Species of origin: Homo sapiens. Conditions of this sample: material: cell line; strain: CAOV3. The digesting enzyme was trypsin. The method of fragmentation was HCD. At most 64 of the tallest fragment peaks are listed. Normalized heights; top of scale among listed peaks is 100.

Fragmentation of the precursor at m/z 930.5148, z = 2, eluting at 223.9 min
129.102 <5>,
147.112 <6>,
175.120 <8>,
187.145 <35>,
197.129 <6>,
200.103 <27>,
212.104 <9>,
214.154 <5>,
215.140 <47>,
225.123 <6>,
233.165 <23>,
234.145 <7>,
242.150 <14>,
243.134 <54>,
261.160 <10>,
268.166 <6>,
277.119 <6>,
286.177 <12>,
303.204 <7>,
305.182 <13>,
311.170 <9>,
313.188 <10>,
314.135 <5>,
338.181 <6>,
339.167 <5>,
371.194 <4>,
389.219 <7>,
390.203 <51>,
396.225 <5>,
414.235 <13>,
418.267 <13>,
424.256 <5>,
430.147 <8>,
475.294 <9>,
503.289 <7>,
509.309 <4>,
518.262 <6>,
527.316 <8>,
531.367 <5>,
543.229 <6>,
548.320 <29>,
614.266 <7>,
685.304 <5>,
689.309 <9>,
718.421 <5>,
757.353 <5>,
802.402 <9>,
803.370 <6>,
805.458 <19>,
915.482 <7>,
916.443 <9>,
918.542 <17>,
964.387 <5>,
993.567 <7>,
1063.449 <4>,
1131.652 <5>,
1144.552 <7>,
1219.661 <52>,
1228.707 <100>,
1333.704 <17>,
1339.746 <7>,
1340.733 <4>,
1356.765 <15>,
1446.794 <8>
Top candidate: LEFIQPNVISGIPIYR via the M+1 peak (confidence 80%); alternatively LEFIQ(+0.98)PNVISGIPIYR (confidence 5%)
Protein match: 2-oxoisovalerate dehydrogenase subunit alpha, mitochondrial (BCKDHA, P12694)
Residues: 65-80
Protein's organism: Homo sapiens
Fragment ions, assuming the first:
129.102 <5> none,
147.112 <6> none,
175.120 <8> y1,
187.145 <35> none,
197.129 <6> none,
200.103 <27> none,
212.104 <9> internal-PN,
214.154 <5> internal-IQ-CO,
215.140 <47> a2,
225.123 <6> b2-H2O,
233.165 <23> internal-FI-CO,
234.145 <7> none,
242.150 <14> internal-IQ,
243.134 <54> b2,
261.160 <10> internal-FI,
268.166 <6> internal-GIP,
277.119 <6> internal-EF,
286.177 <12> none,
303.204 <7> none,
305.182 <13> none,
311.170 <9> internal-PNV,
313.188 <10> none,
314.135 <5> none,
338.181 <6> y2,
339.167 <5> none,
371.194 <4> none,
389.219 <7> internal-FIQ,
390.203 <51> b3,
396.225 <5> none,
414.235 <13> internal-NVIS,
418.267 <13> none,
424.256 <5> internal-PNVI,
430.147 <8> none,
475.294 <9> a4,
503.289 <7> b4,
509.309 <4> y9 2+,
518.262 <6> internal-EFIQ,
527.316 <8> none,
531.367 <5> none,
543.229 <6> none,
548.320 <29> y4,
614.266 <7> none,
685.304 <5> none,
689.309 <9> none,
718.421 <5> y6,
757.353 <5> none,
802.402 <9> none,
803.370 <6> none,
805.458 <19> y7,
915.482 <7> none,
916.443 <9> none,
918.542 <17> y8,
964.387 <5> none,
993.567 <7> none,
1063.449 <4> none,
1131.652 <5> y10,
1144.552 <7> none,
1219.661 <52> none,
1228.707 <100> y11,
1333.704 <17> none,
1339.746 <7> y12-NH3,
1340.733 <4> none,
1356.765 <15> y12,
1446.794 <8> none